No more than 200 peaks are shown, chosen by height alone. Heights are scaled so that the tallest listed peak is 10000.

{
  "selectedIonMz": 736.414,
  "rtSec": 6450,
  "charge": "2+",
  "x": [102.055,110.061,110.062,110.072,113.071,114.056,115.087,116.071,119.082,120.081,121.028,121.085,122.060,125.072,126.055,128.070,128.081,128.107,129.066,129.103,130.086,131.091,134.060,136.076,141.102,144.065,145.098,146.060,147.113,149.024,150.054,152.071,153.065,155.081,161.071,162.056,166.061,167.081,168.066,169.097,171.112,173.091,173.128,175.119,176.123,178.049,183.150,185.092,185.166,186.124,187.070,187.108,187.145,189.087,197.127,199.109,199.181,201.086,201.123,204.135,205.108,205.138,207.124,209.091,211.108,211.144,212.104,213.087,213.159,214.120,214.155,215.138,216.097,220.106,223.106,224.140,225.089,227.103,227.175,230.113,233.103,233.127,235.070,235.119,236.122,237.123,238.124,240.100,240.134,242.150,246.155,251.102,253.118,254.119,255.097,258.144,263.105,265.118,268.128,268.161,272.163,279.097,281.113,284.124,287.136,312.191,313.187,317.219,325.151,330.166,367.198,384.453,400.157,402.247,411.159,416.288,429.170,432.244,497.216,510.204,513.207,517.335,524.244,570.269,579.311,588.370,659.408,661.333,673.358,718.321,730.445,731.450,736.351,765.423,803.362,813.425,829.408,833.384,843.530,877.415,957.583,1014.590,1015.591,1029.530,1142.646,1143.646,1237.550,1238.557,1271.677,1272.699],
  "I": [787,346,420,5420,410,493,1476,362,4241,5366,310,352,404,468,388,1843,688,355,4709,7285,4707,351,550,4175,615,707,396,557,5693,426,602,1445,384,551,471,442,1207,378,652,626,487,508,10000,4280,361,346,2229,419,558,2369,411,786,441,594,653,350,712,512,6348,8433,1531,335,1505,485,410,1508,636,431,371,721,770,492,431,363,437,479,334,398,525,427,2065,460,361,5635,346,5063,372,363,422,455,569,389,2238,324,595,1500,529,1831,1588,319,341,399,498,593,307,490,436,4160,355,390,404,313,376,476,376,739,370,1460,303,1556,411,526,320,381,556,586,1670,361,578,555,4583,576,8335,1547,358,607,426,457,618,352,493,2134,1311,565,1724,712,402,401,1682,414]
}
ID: TVEGAGNIAAATGLVK 90%
Modifications: none | Formula: C63H110N18O22 | Monoisotopic mass: 1470.8042 Da | Share of listed intensity explained: 29% | Backbone bonds with an ion: 11 of 15 | Measured neutral mass: 1470.813 Da | Residues whose order the peaks leave open: T1-V2, G4-A5, G13-V15
Fragment matches: 102.055: Imm-E, 129.103: y1-H2O, 130.086: y1-NH3, 131.091: y1-NH3 M+1, 147.113: y1, 173.128: a2, 201.123: b2, 212.104: int. ATG-H2O, 214.120: int. AAA, 230.113: int. ATG, 272.163: int. TGL, 330.166: b3, 416.288: y4, 517.335: y5, 588.370: y6, 659.408: y7, 730.445: y8, 731.450: y8 M+1, 843.530: y9, 957.583: y10, 1014.590: y11, 1015.591: y11 M+1, 1142.646: y13, 1143.646: y13 M+1, 1271.677: y14

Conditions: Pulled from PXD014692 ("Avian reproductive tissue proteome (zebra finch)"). The sample material stems from Taeniopygia guttata. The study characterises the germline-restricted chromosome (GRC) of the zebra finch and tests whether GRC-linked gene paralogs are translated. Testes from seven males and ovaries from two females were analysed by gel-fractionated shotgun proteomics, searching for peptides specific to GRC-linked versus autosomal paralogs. Sample details: run type: fraction series; extract: RIPA buffer protein extract, SDS-PAGE in-gel tryptic digest. enzyme=trypsin. Which instrument and fragmentation? Q Exactive and HCD.